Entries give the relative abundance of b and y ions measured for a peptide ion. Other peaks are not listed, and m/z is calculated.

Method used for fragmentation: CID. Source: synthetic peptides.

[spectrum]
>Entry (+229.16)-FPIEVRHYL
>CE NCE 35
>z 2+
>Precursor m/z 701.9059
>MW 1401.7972
Product m/z,norm. int.,assignment
295.17,10,y2
344.20,20,y5^2
377.24,330,b1
432.22,60,y3
465.26,20,y7^2
474.29,20,b2
486.30,110,b6^2
513.79,40,y8^2
554.83,70,b7^2
587.38,60,b3
588.33,90,y4
636.36,1000,b8^2
687.39,430,y5
716.42,300,b4
815.49,40,b5
816.44,50,y6
929.52,100,y7
971.59,80,b6
1026.57,780,y8

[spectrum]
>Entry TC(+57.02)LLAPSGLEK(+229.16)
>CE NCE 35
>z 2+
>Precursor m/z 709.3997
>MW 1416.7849
Product m/z,norm. int.,assignment
262.09,20,b2
375.17,80,b3
376.28,60,y1
430.26,30,y6^2
465.78,30,y7^2
488.25,60,b4
505.32,40,y2
559.29,220,b5
578.86,30,y9^2
618.40,20,y3
656.34,10,b6
675.42,30,y4
762.46,20,y5
859.51,1000,y6
913.48,30,b9
930.55,220,y7
1042.52,20,b10
1043.63,70,y8
1156.71,20,y9

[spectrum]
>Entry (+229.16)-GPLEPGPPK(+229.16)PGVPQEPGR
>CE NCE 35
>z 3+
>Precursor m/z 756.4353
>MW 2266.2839
Product m/z,norm. int.,assignment
287.19,30,b1
329.19,210,y3
497.33,70,b3
626.37,610,b4
647.38,10,y10^2
666.41,320,b9^2
683.35,220,y6
695.90,20,y11^2
714.93,10,b10^2
723.42,20,b5
743.45,20,b11^2
744.43,130,y12^2
772.94,30,y13^2
780.45,160,b6
782.42,20,y7
792.98,160,b12^2
821.47,1000,y14^2
839.44,20,y8
877.50,40,b7
885.99,20,y15^2
905.53,60,b14^2
936.49,310,y9
970.06,490,b15^2
1047.09,50,b17^2
1331.81,20,b9
1390.80,20,y11
1485.88,20,b11
1487.85,20,y12
1641.93,10,y14

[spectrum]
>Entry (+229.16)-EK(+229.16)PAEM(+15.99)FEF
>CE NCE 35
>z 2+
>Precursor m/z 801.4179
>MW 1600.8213
Product m/z,norm. int.,assignment
295.13,10,y2
359.21,70,b1
442.20,20,y3
507.31,310,b5^2
580.82,210,b6^2
589.23,10,y4
622.32,220,y8^2
654.36,270,b7^2
716.47,200,b2
718.88,1000,b8^2
884.56,40,b4
886.37,90,y7
1013.60,80,b5
1160.64,20,b6
1243.62,60,y8

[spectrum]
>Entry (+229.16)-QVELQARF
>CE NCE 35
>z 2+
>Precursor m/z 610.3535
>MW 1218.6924
Product m/z,norm. int.,assignment
322.19,110,y2
358.23,390,b1
393.22,130,y3
431.74,20,y7^2
457.30,300,b2
521.28,70,y4
527.81,1000,b7^2
586.34,900,b3
634.37,610,y5
699.42,310,b4
763.41,240,y6
827.48,750,b5
862.48,530,y7
898.52,250,b6
1054.62,10,b7

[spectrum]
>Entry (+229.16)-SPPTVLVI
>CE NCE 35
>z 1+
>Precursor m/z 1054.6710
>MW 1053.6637
Product m/z,norm. int.,assignment
317.20,20,b1
612.36,110,b4
641.42,20,y6
711.42,340,b5
738.48,1000,y7
824.51,630,b6
923.58,970,b7

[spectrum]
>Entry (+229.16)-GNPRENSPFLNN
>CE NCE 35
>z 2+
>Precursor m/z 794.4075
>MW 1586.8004
Product m/z,norm. int.,assignment
247.10,11,y2
287.19,22,b1
360.19,22,y3
401.23,167,b2
449.24,33,b6^2
492.76,67,b7^2
498.29,11,b3
541.28,56,b8^2
604.31,111,y5
614.82,478,b9^2
654.39,56,b4
671.36,745,b10^2
691.34,33,y6
728.38,1000,b11^2
783.43,33,b5
897.47,89,b6
984.51,156,b7
1187.58,111,y10
1228.63,100,b9
1301.62,33,y11
1341.71,122,b10